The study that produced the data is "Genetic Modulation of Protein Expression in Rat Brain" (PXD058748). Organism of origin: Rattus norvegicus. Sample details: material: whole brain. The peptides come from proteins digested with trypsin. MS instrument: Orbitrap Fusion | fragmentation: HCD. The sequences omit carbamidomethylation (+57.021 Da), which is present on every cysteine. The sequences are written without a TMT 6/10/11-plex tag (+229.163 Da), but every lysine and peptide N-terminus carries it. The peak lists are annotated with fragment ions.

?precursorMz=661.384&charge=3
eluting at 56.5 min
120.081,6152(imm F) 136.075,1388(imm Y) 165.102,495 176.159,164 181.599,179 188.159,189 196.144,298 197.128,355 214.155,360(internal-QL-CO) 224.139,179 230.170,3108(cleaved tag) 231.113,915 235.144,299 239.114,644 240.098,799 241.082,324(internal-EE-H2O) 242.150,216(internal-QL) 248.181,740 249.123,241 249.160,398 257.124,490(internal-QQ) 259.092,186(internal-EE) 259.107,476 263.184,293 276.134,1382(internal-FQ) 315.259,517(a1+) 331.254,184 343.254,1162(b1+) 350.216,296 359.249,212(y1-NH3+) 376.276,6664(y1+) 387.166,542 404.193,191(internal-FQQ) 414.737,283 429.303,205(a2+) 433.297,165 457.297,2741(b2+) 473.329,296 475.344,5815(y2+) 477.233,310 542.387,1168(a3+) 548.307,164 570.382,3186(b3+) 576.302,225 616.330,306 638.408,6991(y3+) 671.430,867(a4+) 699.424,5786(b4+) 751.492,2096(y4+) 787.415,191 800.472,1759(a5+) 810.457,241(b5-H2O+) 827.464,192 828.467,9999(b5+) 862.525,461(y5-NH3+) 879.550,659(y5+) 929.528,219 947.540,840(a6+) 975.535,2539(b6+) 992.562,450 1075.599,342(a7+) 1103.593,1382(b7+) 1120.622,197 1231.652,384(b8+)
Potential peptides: {"LNLEEFQQLYVK": "99%"}
Modified residues: only the fixed ones | Formula: C87[13C]8H150N18[15N]2O25 | Monoisotopic mass: 1981.1290 Da | Share of listed intensity explained: 87% | Source protein: Visinin-like protein 1 (Vsnl1, P62762) | Observed mass: 1981.130 Da